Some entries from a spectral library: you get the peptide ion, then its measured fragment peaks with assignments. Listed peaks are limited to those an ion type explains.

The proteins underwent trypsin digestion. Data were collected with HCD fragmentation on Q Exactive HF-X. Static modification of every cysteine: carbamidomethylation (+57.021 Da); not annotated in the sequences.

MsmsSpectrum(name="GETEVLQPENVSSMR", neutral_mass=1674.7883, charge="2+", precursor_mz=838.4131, Mz=[175.121, 187.074, 213.090, 226.120, 229.122, 231.101, 242.153, 244.096, 270.112, 288.123, 312.161, 330.171, 399.157, 417.167, 443.254, 480.226, 488.241, 498.227, 516.237, 601.329, 611.309, 629.322, 693.346, 739.369, 919.442, 1029.492, 1030.478, 1047.503, 1143.560, 1160.589, 1259.656], RelativeIntensity=[36, 55, 33, 23, 26, 98, 24, 25, 68, 68, 22, 94, 131, 137, 42, 66, 72, 107, 146, 33, 62, 90, 30, 51, 999, 30, 59, 310, 23, 300, 56], label=["y1", "b2", "int(ET-H2O)", "int(QP)", "int(EV)", "int(ET)", "int(LQ)", "int(EN)", "b3-H2O", "b3", "int(TEV-H2O)", "int(TEV)", "b4-H2O", "b4", "int(TEVL)", "y4", "a5", "b5-H2O", "b5", "a6", "b6-H2O", "b6", "y6", "b7-H2O", "y8", "y9-H2O", "y9-NH3", "y9", "y10-NH3", "y10", "y11"])
Conf.: near certain, 99%